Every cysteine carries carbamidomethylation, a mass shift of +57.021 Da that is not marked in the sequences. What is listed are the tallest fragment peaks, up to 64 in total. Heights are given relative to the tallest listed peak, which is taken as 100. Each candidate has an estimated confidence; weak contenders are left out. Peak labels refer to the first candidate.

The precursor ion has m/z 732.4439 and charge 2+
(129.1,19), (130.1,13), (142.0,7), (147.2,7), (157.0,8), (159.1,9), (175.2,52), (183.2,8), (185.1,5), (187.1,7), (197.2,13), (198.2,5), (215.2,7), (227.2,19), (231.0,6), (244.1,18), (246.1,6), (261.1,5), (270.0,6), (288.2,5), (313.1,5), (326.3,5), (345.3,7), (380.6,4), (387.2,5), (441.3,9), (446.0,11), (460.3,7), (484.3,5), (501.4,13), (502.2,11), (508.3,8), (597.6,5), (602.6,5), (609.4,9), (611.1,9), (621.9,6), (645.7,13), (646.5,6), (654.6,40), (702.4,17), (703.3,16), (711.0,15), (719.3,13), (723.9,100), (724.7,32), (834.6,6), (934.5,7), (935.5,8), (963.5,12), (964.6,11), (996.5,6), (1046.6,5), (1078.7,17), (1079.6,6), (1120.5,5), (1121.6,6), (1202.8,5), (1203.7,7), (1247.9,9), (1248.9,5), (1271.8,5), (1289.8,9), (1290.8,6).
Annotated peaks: y(1) +R = 175.2, y(4) +GLR = 501.4, y(11)++ = 611.1, b(2) +SR = 244.1, b(9) = 963.5, b(12) +GLR = 1289.8, b(12)++ = 645.7, y(1)-H2O = 157.0, y(4)-NH3 = 484.3, y(11)-H2O = 1202.8, y(11)-NH3 = 1203.7, b(2)-NH3 = 227.2, b(5)-NH3 = 508.3, b(12)-H2O = 1271.8, prec-H2O++ = 723.9, b(12) M+1 = 1290.8
Match: SRPIAPLLDGLRR [90%]
Modified residues: none
Formula: C64H114N22O17
Precursor error: +0.0 ppm
Explained intensity: 39%
Cleavages seen: 3 of 12
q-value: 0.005
Protein match: 3-phosphoshikimate 1-carboxyvinyltransferase (aroA, I7FZ07)
Species: Mycolicibacterium smegmatis
Precursor neutral mass: 1462.873 Da
Order not shown by the fragments: S1-R2, P3-D9, G10-R12

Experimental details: The analysed material came from Mycolicibacterium smegmatis. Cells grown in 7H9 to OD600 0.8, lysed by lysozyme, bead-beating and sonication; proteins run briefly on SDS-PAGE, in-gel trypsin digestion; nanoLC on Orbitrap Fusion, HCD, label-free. The proteins were cleaved with trypsin. Acquisition instrument: Orbitrap Fusion. Expect fragment mass errors of up to 0.5 m/z.